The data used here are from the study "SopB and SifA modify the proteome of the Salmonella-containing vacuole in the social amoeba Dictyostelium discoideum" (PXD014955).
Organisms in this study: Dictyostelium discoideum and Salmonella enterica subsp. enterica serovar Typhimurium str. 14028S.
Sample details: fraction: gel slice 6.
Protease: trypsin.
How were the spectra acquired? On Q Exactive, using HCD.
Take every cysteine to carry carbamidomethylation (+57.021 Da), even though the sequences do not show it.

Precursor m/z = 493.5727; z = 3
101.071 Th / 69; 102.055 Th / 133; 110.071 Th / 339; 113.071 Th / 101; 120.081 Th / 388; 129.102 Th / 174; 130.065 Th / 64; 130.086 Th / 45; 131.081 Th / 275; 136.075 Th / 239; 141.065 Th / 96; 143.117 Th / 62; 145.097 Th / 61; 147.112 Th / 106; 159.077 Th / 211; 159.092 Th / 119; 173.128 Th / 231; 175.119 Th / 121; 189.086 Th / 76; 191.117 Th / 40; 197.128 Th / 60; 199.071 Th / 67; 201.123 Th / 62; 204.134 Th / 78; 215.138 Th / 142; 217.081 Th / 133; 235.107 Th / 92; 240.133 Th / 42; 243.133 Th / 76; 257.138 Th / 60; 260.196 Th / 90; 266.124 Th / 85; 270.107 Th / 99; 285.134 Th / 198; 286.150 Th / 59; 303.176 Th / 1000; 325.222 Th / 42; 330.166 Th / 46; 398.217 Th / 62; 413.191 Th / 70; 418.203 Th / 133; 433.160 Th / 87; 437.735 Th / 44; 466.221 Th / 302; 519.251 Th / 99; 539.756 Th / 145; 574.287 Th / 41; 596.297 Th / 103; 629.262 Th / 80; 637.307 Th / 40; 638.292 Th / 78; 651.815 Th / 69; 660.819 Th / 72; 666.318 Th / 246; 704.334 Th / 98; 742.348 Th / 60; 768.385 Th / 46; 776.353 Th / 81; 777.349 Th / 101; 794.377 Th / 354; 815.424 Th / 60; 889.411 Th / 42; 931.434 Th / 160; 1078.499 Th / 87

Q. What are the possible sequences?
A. ASEIFHQFTDQR 99%

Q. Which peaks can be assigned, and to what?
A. {"101.071": "imm(Q)", "102.055": "imm(E)", "110.071": "imm(H)", "120.081": "imm(F)", "131.081": "a2", "141.065": "b2-H2O", "159.077": "b2", "175.119": "y1", "189.086": "internal SE-CO", "199.071": "internal SE-H2O", "215.138": "internal EI-CO", "217.081": "internal SE", "243.133": "internal EI", "257.138": "internal FH-CO", "266.124": "internal HQ", "270.107": "b3-H2O", "285.134": "internal FH", "286.150": "y2-NH3", "303.176": "y2", "330.166": "internal SEI", "398.217": "internal IFH", "413.191": "internal FHQ", "418.203": "y3", "466.221": "y7^2", "519.251": "y4", "539.756": "y8^2", "596.297": "y9^2", "651.815": "y10-H2O^2", "660.819": "y10^2", "666.318": "y5", "704.334": "y11^2", "777.349": "y6-NH3", "794.377": "y6", "931.434": "y7", "1078.499": "y8"}

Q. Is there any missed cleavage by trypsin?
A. None were missed.

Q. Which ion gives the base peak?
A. Peak m/z 303.176 -> y2: the last 2 residues (QR), charge 1+.

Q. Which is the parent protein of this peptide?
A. Protein VASP homolog (vasp, Q5TJ65, Dictyostelium discoideum), residues 72 to 83.